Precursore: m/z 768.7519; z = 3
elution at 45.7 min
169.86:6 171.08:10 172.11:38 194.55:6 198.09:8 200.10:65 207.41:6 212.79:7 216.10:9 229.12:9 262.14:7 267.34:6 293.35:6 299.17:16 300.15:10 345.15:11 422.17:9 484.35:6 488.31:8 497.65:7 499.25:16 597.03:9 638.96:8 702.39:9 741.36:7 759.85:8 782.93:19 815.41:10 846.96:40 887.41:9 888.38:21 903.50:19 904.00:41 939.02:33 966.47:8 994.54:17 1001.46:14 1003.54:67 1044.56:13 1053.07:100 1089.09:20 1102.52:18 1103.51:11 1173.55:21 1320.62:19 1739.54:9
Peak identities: 782.93: y14^2, 846.96: y15^2, 903.50: y16^2, 939.02: y17^2, 1003.54: y18^2, 1053.07: y19^2, 702.39: y19^3, 200.10: b2, 299.17: b3, 499.25: b5, 994.54: y18-18^2, 1044.56: y19-17^2, 172.11: a2, 198.09: int. QS-18, 216.10: int. QS, 229.12: int. VE, 300.15: int. AVE, 904.00: y16^2+i
Top candidate: (+57.02)-AAVEALQSQALHATSQQPLRK
P(correct): 0.30
Neutral mass: 2303.234 Da

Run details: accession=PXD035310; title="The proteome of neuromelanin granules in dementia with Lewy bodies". The sample under study is from Homo sapiens. enzyme=trypsin. How were the spectra acquired? On Orbitrap Fusion Lumos, using HCD.